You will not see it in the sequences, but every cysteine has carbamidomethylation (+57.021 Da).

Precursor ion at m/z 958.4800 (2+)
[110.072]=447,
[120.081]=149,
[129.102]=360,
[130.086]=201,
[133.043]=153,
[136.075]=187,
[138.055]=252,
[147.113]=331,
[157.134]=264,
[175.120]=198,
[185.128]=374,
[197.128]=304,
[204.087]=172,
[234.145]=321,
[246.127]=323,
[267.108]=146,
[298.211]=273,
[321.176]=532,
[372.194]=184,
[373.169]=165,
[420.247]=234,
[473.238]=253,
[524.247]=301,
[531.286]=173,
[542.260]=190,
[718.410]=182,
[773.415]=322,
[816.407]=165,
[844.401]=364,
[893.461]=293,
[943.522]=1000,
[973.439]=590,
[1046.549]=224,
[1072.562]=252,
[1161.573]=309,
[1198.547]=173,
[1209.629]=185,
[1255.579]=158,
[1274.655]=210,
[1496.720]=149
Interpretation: [-17.0265]-QFLTSFHEPQGLQVSSK
Confidence: very strong
Molecular formula: C87H130N22O27
Calculated monoisotopic mass: 1914.9476 Da
Mass error: -1.1 ppm
Backbone bonds with an ion: 11 of 16
From protein: EF-hand calcium-binding domain-containing protein 6 (EFCAB6, Q5THR3)
Organism: Homo sapiens
Observed mass: 1914.945 Da
Order not fixed by the main ion series: Q1-L3, S5-F6, P9-Q10, L12-Q13
Fragment assignments: 110.072 is imm(H) | 120.081 is imm(F) | 129.102 is y1-H2O | 130.086 is y1-NH3 | 147.113 is y1 | 234.145 is y2 | 267.108 is int HE | 321.176 is y3 | 372.194 is b3 | 420.247 is y4 | 473.238 is b4 | 531.286 is y5-NH3 | 542.260 is b5-H2O | 718.410 is y7 | 816.407 is a7 | 844.401 is b7 | 943.522 is y9 | 973.439 is b8 | 1072.562 is y10 | 1198.547 is b10 | 1209.629 is y11 | 1255.579 is b11 | 1496.720 is b13
Another precursor seems to contribute: AILAGNTLDSSVLEEVQR [z=2] - 175.120 is y1 | 185.128 is b2 | 298.211 is b3 | 773.415 is y6 | 1046.549 is y9 | 1161.573 is y10 | 1274.655 is y11

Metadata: Biological source: Homo sapiens. Proteins were proteolysed with trypsin. Dissociation method: HCD.